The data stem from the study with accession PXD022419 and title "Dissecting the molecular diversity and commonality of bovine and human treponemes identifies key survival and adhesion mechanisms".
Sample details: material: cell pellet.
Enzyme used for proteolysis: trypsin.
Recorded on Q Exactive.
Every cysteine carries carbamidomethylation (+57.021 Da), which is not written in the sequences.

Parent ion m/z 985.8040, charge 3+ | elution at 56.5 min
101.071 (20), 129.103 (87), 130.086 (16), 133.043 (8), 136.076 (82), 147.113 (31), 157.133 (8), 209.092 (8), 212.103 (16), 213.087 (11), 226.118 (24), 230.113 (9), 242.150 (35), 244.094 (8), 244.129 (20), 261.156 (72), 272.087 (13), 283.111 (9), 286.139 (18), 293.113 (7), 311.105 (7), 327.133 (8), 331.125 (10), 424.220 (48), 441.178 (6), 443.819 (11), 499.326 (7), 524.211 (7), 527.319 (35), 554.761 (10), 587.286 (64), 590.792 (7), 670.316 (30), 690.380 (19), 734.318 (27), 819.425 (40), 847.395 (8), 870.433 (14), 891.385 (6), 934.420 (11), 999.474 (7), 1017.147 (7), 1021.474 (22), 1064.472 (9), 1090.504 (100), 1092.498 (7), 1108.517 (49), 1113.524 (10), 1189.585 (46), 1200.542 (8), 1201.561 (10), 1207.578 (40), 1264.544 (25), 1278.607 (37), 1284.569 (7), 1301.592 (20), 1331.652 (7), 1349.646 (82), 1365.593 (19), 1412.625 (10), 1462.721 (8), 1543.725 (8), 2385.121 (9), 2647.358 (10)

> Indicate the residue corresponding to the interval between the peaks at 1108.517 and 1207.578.
With a residue mass of 99.068, valine (V) matches the gap of 99.061.

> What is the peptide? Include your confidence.
KIDGLYESDSVAALQTSNESLM[Oxidation]YYNK [very high]

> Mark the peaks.
b10-H2O+ 1090.504; y1-H2O+ 129.103; b13+ 1349.646; Imm-Y 136.076; y2+ 261.156; y4+ 587.286; b10+ 1108.517; y3+ 424.220; b11-H2O+ 1189.585; b7+ 819.425; b11+ 1207.578; b12+ 1278.607; int. LQ 242.150; b5+ 527.319; y1+ 147.113; y5-CH4SO+ 670.316; y5+ 734.318; y10+ 1264.544; b9+ 1021.474; y11-CH4SO+ 1301.592; y2-NH3+ 244.129; Imm-Q 101.071; b6+ 690.380; y11+ 1365.593; int. IDG 286.139; y1-NH3+ 130.086; int. QT-H2O 212.103; y7-CH4SO+ 870.433; y7+ 934.420; b10++ 554.761; y9-CH4SO+ 1113.524; int. SNE 331.125; int. QT 230.113; int. M[Oxidation]Y-CO 283.111; y10-CH4SO+ 1200.542; y6+ 847.395; int. NE 244.094; int. YY 327.133; b14+ 1462.721; int. M[Oxidation]Y 311.105; b13-H2O+ 1331.652; y8-CH4SO+ 999.474; a5+ 499.326; int. YE 293.113; int. YYN 441.178

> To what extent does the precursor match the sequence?
The computed m/z is 985.8025; the error is therefore +1.6 ppm.

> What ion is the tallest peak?
mz=1090.504; ion=b10-H2O+; description=the first 10 residues (KIDGLYESDS), charge 1+ after loss of water

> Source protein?
Membrane protein TmpA (FUT82_12890, A0AAE6IVQ9, Treponema phagedenis), residues 142 to 167 (shared; other genes: 1).

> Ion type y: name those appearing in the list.
y1, y2, y3, y4, y5, y6, y7, y10 and y11.